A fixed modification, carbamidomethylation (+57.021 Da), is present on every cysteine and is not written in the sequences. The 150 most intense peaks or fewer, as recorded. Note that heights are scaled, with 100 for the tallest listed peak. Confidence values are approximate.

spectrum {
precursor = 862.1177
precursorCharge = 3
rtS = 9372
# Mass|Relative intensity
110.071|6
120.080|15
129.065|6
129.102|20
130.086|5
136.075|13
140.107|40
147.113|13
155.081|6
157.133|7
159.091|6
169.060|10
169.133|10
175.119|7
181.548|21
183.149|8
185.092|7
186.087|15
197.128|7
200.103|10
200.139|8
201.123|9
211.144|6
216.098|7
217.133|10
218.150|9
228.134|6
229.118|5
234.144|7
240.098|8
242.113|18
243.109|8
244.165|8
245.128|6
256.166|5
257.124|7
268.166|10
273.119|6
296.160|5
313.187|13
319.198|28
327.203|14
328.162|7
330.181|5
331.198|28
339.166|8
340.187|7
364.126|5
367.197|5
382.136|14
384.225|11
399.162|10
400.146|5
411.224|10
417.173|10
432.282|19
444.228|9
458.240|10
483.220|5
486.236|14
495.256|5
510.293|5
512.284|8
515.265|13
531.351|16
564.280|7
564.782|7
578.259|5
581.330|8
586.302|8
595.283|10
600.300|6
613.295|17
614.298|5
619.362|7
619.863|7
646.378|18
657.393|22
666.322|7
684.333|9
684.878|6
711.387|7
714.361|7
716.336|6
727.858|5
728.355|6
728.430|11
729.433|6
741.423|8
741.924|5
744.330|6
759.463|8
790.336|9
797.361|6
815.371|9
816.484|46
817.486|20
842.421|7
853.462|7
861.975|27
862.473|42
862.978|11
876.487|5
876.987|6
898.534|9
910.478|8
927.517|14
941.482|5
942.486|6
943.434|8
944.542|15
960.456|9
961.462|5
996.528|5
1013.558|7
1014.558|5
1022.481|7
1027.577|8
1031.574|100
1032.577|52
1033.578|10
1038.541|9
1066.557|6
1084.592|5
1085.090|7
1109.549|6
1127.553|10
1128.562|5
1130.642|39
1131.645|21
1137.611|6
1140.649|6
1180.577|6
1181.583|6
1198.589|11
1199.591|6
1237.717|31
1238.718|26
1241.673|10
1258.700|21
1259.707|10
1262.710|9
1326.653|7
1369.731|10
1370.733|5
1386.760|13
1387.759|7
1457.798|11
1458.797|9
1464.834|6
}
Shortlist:
1. GQGSSPVAMQK(+56.03)AQQVSQGLDVLTAK: good, 90%
Modified residues: propionylation on K11 | Chemical formula: C109H186N32O38S | Organism: Homo sapiens | Neutral mass: 2583.331 Da | Residues the ladder does not order: G1-Q2, P6-V7
Peak assignments: 147.113 [y1], 218.150 [y2], 319.198 [y3], 432.282 [y4], 531.351 [y5], 646.378 [y6], 759.463 [y7], 816.484 [y8], 944.542 [y9], 1031.574 [y10], 1130.642 [y11], 1258.700 [y12], 1386.760 [y13], 1457.798 [y14], 1084.592 [y20^2], 186.087 [b2], 243.109 [b3], 417.173 [b5], 613.295 [b7], 684.333 [b8], 815.371 [b9], 943.434 [b10], 1127.553 [b11], 564.280 [b11^2], 1198.589 [b12], 1326.653 [b13], 727.858 [b14^2], 129.102 [y1-H2O], 130.086 [y1-NH3], 200.139 [y2-H2O], 201.123 [y2-NH3], 927.517 [y9-NH3], 1013.558 [y10-H2O], 1241.673 [y12-NH3], 1369.731 [y13-NH3], 684.878 [y13-H2O^2], 876.487 [y16-H2O^2], 169.060 [b2-NH3], 399.162 [b5-H2O], 400.146 [b5-NH3], 595.283 [b7-H2O], 666.322 [b8-H2O], 797.361 [b9-H2O], 1109.549 [b11-H2O], 1180.577 [b12-H2O], 169.133 [int PV-CO], 185.092 [int SP], 197.128 [int PV], 200.103 [int AQ], 216.098 [int SQ], 228.134 [int QV], 229.118 [int LD], 256.166 [int K(+56.03)A], 257.124 [int QQ], 268.166 [int PVA], 273.119 [int QGS], 313.187 [int QK(+56.03)], 328.162 [int AQQ], 384.225 [int QK(+56.03)A], 444.228 [int MQK(+56.03)], 512.284 [int QK(+56.03)AQ], 515.265 [int AMQK(+56.03)], 711.387 [int PVAMQK(+56.03)], 564.782 [b11^2 M+1], 614.298 [b7 M+1], 728.355 [b14^2 M+1], 817.486 [y8 M+1], 876.987 [y16-H2O^2 M+1], 1014.558 [y10-H2O M+1], 1032.577 [y10 M+1], 1033.578 [y10 M+2], 1085.090 [y20^2 M+1], 1128.562 [b11 M+1], 1131.645 [y11 M+1], 1181.583 [b12-H2O M+1], 1199.591 [b12 M+1], 1259.707 [y12 M+1], 1370.733 [y13-NH3 M+1], 1387.759 [y13 M+1], 1458.797 [y14 M+1]

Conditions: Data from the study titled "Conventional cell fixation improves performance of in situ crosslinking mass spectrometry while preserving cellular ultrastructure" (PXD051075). Organisms in this study: Escherichia coli and Homo sapiens. The study tests whether pre-fixing cells with 4% formaldehyde, optionally followed by Triton X-100 permeabilization, preserves cell structure and improves in situ protein labeling and crosslinking for crosslinking mass spectrometry. These runs are monovalent NHS-ester labeling experiments in A549 lung carcinoma cells, comparing live cells with formaldehyde-fixed and fixed plus permeabilized cells, to measure the percent of the proteome labeled. Sample conditions: strain: A549; material: cells; treatment: 4% formaldehyde fixation; dose: 1 mM labeling reagent; time: 30 min labeling; medium: Ham's F-12K with 10% FBS. Digestion protease: trypsin. The mass spectrometer used was Orbitrap Eclipse, with HCD as the fragmentation method.